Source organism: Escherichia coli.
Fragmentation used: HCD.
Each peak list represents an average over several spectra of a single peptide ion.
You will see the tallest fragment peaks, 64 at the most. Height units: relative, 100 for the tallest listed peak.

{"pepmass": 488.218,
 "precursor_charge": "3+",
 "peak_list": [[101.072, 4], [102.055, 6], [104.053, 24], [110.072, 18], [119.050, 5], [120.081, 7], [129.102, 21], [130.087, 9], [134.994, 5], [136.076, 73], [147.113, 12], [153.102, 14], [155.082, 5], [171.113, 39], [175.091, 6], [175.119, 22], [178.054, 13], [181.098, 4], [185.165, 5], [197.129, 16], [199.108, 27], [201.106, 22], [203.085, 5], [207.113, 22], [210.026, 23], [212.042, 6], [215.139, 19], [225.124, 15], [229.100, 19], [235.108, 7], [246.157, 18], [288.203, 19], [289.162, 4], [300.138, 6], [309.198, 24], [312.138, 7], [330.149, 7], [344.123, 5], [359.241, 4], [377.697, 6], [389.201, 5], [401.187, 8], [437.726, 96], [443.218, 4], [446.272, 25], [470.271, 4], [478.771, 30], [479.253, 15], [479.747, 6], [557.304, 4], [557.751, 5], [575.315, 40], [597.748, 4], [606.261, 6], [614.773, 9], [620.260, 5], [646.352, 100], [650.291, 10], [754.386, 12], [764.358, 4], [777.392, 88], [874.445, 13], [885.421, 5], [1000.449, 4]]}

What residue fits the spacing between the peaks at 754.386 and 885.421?
Taking the difference yields 131.035, in agreement with methionine (M), residue mass 131.040.

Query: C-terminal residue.
R, arginine.

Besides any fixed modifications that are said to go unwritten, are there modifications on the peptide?
Modifications to report: none.

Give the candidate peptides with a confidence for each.
YANNDMHELEAR
Match confidence: 98%

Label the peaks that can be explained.
imm. E: 102.06
imm. M: 104.05
imm. H: 110.07
imm. Y: 136.08
y1: 175.12
a2: 207.11
b2: 235.11
y2: 246.16
internal NND: 344.12
y6(2+): 377.70
y7(2+): 443.22
y4-H2O: 470.27
y9(2+): 557.75
y10-NH3(2+): 606.26
y10(2+): 614.77
y11(2+): 650.29
y6: 754.39
y7: 885.42
y8: 1000.45

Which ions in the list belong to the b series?
b2.

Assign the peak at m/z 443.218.
mz=443.218; ion=y7(2+); description=the last 7 residues (MHELEAR), charge 2+